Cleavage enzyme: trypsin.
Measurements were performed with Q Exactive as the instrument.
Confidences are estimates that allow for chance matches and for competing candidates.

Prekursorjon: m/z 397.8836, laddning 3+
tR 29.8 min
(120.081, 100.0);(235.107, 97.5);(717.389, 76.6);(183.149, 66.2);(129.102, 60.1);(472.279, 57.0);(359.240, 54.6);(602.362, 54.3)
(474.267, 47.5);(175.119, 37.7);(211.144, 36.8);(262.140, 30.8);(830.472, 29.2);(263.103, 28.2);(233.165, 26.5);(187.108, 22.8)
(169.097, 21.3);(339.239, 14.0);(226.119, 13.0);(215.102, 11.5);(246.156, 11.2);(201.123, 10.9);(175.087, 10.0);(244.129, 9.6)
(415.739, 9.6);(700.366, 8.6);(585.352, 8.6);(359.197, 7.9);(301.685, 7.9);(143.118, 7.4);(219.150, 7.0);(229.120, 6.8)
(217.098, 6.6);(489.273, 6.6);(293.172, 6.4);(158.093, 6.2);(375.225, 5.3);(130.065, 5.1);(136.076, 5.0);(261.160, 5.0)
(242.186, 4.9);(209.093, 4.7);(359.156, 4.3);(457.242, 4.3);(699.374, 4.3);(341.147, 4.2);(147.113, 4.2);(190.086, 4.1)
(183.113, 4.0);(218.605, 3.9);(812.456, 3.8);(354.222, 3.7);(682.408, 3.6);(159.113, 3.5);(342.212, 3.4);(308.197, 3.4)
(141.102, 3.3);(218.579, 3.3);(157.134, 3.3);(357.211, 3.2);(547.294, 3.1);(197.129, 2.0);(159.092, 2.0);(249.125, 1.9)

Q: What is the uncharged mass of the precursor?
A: Applying (m/z − 1.00728) × 3 yields 1190.629 Da.

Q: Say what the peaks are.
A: 175.119 [y1 +R] | 246.156 [y2 +A] | 359.240 [y3 +L] | 474.267 [y4 +D] | 602.362 [y5 +K] | 301.685 [y5^2] | 717.389 [y6 +D] | 359.197 [y6^2] | 830.472 [y7 +L] | 415.739 [y7^2] | 489.273 [y8^2 +F] | 215.102 [b2 +VD] | 158.093 [y1-NH3] | 342.212 [y3-NH3] | 293.172 [y5-NH3^2] | 699.374 [y6-H2O] | 812.456 [y7-H2O] | 457.242 [b4-H2O] | 700.366 [b6-H2O] | 187.108 [a2] | 201.123 [internal LD-CO] | 229.120 [internal LD] | 233.165 [internal FL-CO] | 235.107 [internal DF-CO] | 244.129 [internal DK] | 261.160 [internal FL] | 263.103 [internal DF] | 357.211 [internal LDK] | 359.156 [internal DKD] | 120.081 [F immonium]

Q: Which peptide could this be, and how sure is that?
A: VDFLDKDLAR (confident)

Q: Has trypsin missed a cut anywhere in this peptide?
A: The peptide has 1, after K6.